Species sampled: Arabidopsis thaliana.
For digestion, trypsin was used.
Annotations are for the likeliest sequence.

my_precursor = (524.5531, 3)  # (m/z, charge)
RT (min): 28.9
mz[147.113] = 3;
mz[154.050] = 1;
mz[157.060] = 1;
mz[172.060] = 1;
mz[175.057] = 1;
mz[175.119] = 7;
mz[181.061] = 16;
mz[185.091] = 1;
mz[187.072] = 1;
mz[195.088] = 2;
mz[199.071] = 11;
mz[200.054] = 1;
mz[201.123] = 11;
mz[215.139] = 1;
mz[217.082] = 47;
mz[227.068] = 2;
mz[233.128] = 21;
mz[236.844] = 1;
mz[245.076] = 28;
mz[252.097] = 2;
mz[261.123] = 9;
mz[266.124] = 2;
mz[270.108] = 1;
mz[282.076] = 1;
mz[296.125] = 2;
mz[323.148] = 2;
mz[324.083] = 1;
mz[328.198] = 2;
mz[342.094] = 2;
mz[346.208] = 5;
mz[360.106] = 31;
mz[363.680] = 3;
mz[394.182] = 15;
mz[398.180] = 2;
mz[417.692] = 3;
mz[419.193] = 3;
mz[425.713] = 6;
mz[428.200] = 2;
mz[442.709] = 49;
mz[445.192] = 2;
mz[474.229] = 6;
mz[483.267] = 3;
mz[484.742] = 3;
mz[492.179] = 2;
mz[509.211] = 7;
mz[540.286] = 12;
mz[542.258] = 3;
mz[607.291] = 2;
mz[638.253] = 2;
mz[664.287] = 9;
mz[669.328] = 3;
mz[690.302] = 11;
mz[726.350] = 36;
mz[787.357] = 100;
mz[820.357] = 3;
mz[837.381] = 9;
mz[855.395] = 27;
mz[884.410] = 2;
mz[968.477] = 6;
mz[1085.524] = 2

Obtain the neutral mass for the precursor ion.
Evaluating 3 × (m/z − 1.00728) gives 1570.637 Da.

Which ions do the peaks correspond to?
y1+: 147.113
int(EG): 187.072
int(GH): 195.088
y2-NH3+: 201.123
a2+: 217.082
b2-H2O+: 227.068
b2+: 245.076
int(HQ): 266.124
int(GHQ): 323.148
y3-H2O+: 328.198
b3-H2O+: 342.094
y3+: 346.208
b3+: 360.106
y7++: 363.680
int(GHQA): 394.182
y8-H2O++: 419.193
y8++: 428.200
y4+: 483.267
y9++: 484.742
y5+: 540.286
y10++: 542.258
y12++: 664.287
y6+: 669.328
y7+: 726.350
y8-H2O+: 837.381
y8+: 855.395
y9+: 968.477

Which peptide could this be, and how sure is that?
#1 DEDEDIEGEGHQAK (0.99)

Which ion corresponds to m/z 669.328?
m/z 669.328 is y6+: the last 6 residues (EGHQAK), charge 1+.

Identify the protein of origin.
Cleavage and polyadenylation specificity factor subunit 1 (CPSF160, Q9FGR0), residues 455 to 468 (not unique: other genes encoding it, 3).